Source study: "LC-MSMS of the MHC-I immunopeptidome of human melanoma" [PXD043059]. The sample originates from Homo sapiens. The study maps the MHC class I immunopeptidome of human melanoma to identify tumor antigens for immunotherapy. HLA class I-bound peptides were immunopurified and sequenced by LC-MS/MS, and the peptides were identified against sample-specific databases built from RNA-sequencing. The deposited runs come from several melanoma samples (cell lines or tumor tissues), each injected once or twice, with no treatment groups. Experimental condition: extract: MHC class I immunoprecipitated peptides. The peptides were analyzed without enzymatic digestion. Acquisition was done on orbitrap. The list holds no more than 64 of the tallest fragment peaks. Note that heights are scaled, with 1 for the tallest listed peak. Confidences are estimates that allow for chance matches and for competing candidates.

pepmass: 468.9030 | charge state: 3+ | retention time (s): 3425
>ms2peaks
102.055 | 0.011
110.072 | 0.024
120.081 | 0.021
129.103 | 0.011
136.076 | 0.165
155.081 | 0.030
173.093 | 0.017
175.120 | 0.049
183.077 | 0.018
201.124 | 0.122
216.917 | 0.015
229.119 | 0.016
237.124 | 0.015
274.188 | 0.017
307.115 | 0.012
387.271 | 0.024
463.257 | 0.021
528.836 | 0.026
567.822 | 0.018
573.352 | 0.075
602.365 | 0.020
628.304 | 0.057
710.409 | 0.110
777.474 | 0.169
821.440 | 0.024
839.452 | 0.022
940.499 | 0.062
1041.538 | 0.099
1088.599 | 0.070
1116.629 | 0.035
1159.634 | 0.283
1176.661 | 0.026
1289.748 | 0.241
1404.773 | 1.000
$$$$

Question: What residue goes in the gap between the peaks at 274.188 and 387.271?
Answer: The gap amounts to 113.083; the matching residue is leucine or isoleucine (L/I) at residue mass 113.084.

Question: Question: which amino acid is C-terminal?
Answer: Arginine, i.e. R.

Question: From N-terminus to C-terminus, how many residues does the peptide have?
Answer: Number of residues: 11.

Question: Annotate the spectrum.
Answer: 102.06: a(1); 110.07: imm(H); 136.08: imm(Y); 173.09: a(2); 175.12: y(1); 183.08: b(2)-H2O; 274.19: y(2); 387.27: y(3); 573.35: y(4); 710.41: y(5); 821.44: y(6)-H2O; 839.45: y(6); 940.50: y(7); 1041.54: y(8)

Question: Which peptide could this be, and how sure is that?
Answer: {"EAYTTEHWLVR": "very high, 99%"}

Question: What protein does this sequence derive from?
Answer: Dolichyl-diphosphooligosaccharide--protein glycosyltransferase subunit STT3A (STT3A, P46977), residues 680 to 690.

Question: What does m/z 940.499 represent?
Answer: m/z 940.499 corresponds to y(7), i.e. the last 7 residues (TEHWLVR), charge 1+.

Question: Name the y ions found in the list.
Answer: y1, y2, y3, y4, y5, y6, y7 and y8.